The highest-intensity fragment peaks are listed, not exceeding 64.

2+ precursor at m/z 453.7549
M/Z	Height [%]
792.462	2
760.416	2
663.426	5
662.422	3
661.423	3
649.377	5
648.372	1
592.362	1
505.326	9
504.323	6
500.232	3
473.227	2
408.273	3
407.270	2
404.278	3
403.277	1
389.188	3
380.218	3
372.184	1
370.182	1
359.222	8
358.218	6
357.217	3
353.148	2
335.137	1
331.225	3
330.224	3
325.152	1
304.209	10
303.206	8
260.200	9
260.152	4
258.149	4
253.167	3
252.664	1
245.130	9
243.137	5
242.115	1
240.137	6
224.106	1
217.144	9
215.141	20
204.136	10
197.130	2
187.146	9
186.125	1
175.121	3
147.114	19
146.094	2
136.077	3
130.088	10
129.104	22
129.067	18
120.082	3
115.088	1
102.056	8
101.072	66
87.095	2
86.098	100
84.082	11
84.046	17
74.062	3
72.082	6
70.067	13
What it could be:
- KEM(+15.99)KNLK (98%)
Chemical formula: C38H71N11O12S
Theoretical neutral mass: 905.5004 Da
Precursor error: -5.7 ppm
Matched intensity: 43%
Bonds covered: 3 of 6
Observed mass: 905.495 Da
Residues the ladder does not order: K1-E2, M3-N5
Annotation: Imm-L/I at 86.10; y_1-H2O at 129.10; y_1 at 147.11; Imm-E-H2O at 84.05; Imm-K-NH3 at 84.08; y_1-NH3 at 130.09; y_2 at 260.20; Imm-E at 102.06; b_2-H2O at 240.14; y_5 at 649.38; b_2 at 258.15; y_3-NH3 at 357.22; b_6 at 760.42

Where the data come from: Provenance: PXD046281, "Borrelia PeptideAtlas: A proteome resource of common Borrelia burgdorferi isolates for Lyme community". The sample derives from Borreliella burgdorferi. Experimental condition: strain: B31; time: stationary phase; method: Q Exactive.